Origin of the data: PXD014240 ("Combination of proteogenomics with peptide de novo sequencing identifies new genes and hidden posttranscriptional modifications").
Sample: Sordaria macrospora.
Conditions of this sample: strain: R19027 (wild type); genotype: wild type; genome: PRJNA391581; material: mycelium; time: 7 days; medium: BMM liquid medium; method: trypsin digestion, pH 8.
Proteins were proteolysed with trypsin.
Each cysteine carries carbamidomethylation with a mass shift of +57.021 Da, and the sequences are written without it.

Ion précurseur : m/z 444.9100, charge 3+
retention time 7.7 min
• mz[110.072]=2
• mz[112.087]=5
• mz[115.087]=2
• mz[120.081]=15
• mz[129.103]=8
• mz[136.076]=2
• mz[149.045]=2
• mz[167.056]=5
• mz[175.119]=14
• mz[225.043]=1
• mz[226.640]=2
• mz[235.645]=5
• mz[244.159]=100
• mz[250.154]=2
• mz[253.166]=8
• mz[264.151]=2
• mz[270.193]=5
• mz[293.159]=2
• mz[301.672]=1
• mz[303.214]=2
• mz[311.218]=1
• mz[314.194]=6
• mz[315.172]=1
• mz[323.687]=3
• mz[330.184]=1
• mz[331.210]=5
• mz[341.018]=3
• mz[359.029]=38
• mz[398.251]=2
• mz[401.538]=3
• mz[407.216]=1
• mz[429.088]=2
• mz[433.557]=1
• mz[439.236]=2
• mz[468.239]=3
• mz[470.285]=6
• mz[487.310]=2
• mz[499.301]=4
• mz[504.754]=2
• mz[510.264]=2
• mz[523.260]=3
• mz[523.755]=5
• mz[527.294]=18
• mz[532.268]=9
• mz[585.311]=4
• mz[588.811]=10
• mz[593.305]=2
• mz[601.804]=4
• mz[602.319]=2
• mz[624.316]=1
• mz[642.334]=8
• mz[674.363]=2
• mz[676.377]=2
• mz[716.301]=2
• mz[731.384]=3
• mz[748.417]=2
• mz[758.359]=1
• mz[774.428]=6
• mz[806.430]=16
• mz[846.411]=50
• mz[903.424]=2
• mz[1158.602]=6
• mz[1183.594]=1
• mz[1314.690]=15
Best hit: LRQEFGDGVRR 99%
Elemental formula: C56H93N21O17 | Monoisotopic mass: 1331.7058 Da | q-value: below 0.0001 | Measured neutral mass: 1331.708 Da
Interpreted peaks: 112.09: imm(R-NH3), 120.08: imm(F), 175.12: y1, 235.65: y4-NH3^2, 244.16: y4^2, 253.17: b2-NH3, 264.15: b4^2, 270.19: b2, 293.16: y5-NH3^2, 301.67: y5^2, 314.19: y2-NH3, 330.18: y6^2, 398.25: b3, 407.22: y10^3, 439.24: prec-NH3^3, 468.24: y8^2, 470.29: y4-NH3, 487.31: y4, 499.30: a4, 510.26: b4-NH3, 523.26: y9-H2O^2, 523.76: y9-NH3^2, 527.29: b4, 532.27: y9^2, 585.31: y5-NH3, 601.80: y10-NH3^2, 642.33: y6-NH3, 674.36: b5, 731.38: b6, 806.43: y7, 846.41: b7, 1158.60: b10